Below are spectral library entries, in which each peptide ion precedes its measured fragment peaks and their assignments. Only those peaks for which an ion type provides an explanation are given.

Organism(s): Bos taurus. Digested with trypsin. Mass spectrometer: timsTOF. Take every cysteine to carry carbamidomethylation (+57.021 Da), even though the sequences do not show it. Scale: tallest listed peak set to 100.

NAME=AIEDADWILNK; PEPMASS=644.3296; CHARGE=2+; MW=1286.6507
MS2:
261.16 = 10 = y2
357.21 = 9 = y3-17
358.16 = 10 = IED internal
374.24 = 20 = y3
486.24 = 7 = ADWI internal
487.32 = 23 = y4
552.27 = 8 = y9^2+
615.26 = 14 = b6
673.40 = 20 = y5
788.42 = 44 = y6
801.34 = 7 = b7
859.46 = 39 = y7
974.50 = 38 = y8
1086.50 = 8 = y9-17
1103.54 = 100 = y9
Estimated confidence: near certain, 99%

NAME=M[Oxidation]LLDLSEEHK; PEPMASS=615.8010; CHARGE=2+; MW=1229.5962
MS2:
284.17 = 7 = y2
342.20 = 8 = LLD internal
374.21 = 15 = b3
395.21 = 6 = y3-18
413.21 = 7 = y3
429.23 = 9 = LDLS internal
489.24 = 5 = b4
533.77 = 9 = y9-17^2+
542.25 = 26 = y4
584.31 = 19 = b5-18
629.28 = 43 = y5
742.36 = 34 = y6
800.38 = 7 = b7-18
857.40 = 47 = y7
952.48 = 8 = y8-18
970.48 = 100 = y8
Estimated confidence: near certain, 99%

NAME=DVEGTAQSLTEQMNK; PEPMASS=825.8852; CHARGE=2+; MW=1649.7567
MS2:
215.10 = 28 = b2
261.16 = 45 = y2
392.19 = 19 = y3
401.17 = 36 = b4
474.22 = 29 = a5
484.20 = 15 = b5-18
502.21 = 50 = b5
503.22 = 45 = y4-17
520.25 = 37 = y4
530.75 = 22 = y9-18^2+
555.24 = 85 = b6-18
649.29 = 31 = y5
683.29 = 18 = b7-18
750.34 = 71 = y6
788.34 = 31 = b8
883.41 = 17 = b9-18
950.46 = 100 = y8
1078.52 = 28 = y9
1079.52 = 34 = y9 iso1
1149.54 = 55 = y10
1307.61 = 27 = y12
1418.65 = 48 = y13-18
1436.66 = 60 = y13
Estimated confidence: near certain, 99%

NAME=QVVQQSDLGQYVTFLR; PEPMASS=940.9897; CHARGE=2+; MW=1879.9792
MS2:
288.20 = 8 = y2
309.19 = 6 = b3-18
327.21 = 6 = b3
435.27 = 9 = y3
438.23 = 11 = b4-17
455.25 = 6 = b4
566.29 = 5 = b5-17
635.38 = 9 = y5
798.44 = 10 = y6
926.50 = 15 = y7
983.53 = 13 = y8
1096.62 = 7 = y9
1880.98 = 100 = p
Estimated confidence: near certain, 99%